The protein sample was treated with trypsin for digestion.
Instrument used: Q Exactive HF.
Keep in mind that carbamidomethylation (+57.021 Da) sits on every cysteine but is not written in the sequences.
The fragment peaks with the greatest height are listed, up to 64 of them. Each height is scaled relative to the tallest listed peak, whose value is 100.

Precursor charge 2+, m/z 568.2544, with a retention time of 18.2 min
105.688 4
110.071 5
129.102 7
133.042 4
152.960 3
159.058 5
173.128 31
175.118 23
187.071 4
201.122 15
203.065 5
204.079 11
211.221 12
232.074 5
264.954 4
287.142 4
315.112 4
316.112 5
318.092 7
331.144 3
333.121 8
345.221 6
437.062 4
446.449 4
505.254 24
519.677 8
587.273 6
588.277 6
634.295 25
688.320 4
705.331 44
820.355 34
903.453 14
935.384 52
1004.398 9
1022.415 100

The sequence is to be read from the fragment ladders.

With a charge of 2+, the precursor at m/z 568.2544 amounts to 1134.494 Da as a neutral molecule.

y ladder, read from the C-terminal end, beginning with water plus a proton (19.018):
y1 175.118: +156.100 = R
y3 345.221: +170.103 = a gap consistent with A + V, or G + L/I
y4 505.254: +160.033 = C(+57.02)
y5 634.295: +129.041 = E
y6 705.331: +71.036 = A
y7 820.355: +115.024 = D
y8 935.384: +115.029 = D
y9 1022.415: +87.031 = S
Subtract the last y ion from the whole peptide (MH+): 113.09 = L/I

These singly charged ions give only part of the sequence: LSDDAEC[gap 170.103]R. L is written for L/I.

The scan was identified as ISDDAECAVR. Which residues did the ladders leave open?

Gap 170.103 -> AV (170.106)
Peptide mass: 1134.498 Da (calculated).

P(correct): 99%
Peaks accounted for: {"y1+": 175.118, "y3+": 345.221, "y4+": 505.254, "y5+": 634.295, "y6+": 705.331, "y7+": 820.355, "y8+": 935.384, "y9+": 1022.415, "b2+": 201.122, "y9-H2O+": 1004.398, "a2+": 173.128, "int. DA": 187.071, "int. SD": 203.065, "int. CA-CO": 204.079, "int. CA": 232.074, "int. DAE": 316.112, "int. SDD": 318.092, "int. CAV": 331.144, "immonium C(cam)": 133.042}